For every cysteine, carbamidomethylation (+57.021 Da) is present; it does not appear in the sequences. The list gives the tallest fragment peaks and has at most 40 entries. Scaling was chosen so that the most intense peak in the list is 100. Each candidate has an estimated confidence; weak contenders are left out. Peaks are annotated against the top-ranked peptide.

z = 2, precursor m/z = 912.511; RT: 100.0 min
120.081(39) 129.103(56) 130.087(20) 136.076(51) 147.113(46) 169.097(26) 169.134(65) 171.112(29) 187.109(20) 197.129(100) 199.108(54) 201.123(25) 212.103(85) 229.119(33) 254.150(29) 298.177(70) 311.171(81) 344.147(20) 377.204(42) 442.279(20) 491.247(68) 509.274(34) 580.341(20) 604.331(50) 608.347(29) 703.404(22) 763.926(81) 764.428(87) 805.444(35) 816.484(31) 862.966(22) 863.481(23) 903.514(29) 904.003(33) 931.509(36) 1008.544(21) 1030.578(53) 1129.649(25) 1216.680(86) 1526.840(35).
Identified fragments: 147.113 -> y1 | 377.204 -> y3 | 491.247 -> y4 | 604.331 -> y5 | 703.404 -> y6 | 816.484 -> y7 | 931.509 -> y8 | 1030.578 -> y9 | 1129.649 -> y10 | 1216.680 -> y11 | 1526.840 -> y14 | 763.926 -> y14++ | 197.129 -> b2 | 298.177 -> b3 | 509.274 -> b5 | 608.347 -> b6 | 1008.544 -> b10 | 129.103 -> y1-H2O | 130.087 -> y1-NH3 | 805.444 -> y15-H2O++ | 169.134 -> a2 | 903.514 -> precursor-H2O++ | 904.003 -> precursor-NH3++ | 169.097 -> internal VS-H2O | 171.112 -> internal PT-CO | 187.109 -> internal VS | 199.108 -> internal PT | 201.123 -> internal DL-CO | 212.103 -> internal PN | 229.119 -> internal DL | 311.171 -> internal PNV | 764.428 -> y14++ M+1
Best hit: VPTPNVSVVDLVINTEK
Reliability: 99%
Formula: C81H138N20O27
Calculated mass: 1823.0040 Da
Bond coverage: 13 of 16
Protein: Glyceraldehyde-3-phosphate dehydrogenase (AXG93_812s1060, A0A176VZ06)
Residues: 327-343
Protein's organism: Marchantia polymorpha

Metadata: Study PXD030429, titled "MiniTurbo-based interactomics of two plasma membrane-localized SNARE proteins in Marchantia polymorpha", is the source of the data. The sample analysed here came from Marchantia polymorpha. Protease for the digest: trypsin. Instrument and fragmentation method: Q Exactive, HCD.